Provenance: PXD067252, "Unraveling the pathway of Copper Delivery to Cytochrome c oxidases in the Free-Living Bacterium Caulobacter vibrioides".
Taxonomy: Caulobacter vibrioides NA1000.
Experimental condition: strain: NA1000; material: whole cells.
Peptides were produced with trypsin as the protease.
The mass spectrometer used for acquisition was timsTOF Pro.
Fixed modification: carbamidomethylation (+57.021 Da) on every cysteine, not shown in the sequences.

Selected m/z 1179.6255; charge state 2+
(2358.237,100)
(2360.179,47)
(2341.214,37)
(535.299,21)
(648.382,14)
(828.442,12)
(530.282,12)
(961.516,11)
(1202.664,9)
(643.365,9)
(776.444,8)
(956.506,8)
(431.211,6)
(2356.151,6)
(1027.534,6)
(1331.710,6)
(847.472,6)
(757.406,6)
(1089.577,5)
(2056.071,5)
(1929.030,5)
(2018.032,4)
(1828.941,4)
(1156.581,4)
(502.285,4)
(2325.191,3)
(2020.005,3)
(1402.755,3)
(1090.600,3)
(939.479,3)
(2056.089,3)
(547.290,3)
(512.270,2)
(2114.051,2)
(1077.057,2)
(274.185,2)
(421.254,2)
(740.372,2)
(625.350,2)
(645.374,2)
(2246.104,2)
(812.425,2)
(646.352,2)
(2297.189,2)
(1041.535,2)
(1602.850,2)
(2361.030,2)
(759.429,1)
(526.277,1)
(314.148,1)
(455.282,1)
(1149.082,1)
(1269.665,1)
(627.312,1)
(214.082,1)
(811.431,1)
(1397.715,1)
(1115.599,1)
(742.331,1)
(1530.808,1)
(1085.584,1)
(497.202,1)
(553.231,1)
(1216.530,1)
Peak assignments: y(2) at 274.19; y(3) at 421.25; y(4) at 535.30; y(5) at 648.38; y(6) at 776.44; y(7) at 847.47; y(8) at 961.52; y(9) at 1089.58; y(10) at 1202.66; y(11) at 1331.71; y(12) at 1402.76; y(13) at 1530.81; y(16) at 1828.94; y(19)²⁺ at 1085.58; b(4) at 431.21; b(5) at 530.28; b(6) at 643.37; b(7) at 757.41; b(8) at 828.44; b(9) at 956.51; b(10) at 1027.53; b(11) at 1156.58; b(12) at 1269.67; b(13) at 1397.72; y(19)-NH3²⁺ at 1077.06; b(5)-H2O at 512.27; b(6)-H2O at 625.35; b(7)-NH3 at 740.37; b(8)-NH3 at 811.43; b(9)-NH3 at 939.48; a(5) at 502.29; precursor at 2358.24; internal NAQ at 314.15; internal IEVL at 455.28
Likeliest peptide: STIEVLNAQAELQNAQINFVR - 99%
Elemental formula: C102H168N30O34
Bond coverage: 17 of 20
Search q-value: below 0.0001
Taxon: Caulobacter vibrioides
Measured neutral mass: 2357.236 Da
Order taken from the database: S1-T2, I3-E4, V20-R21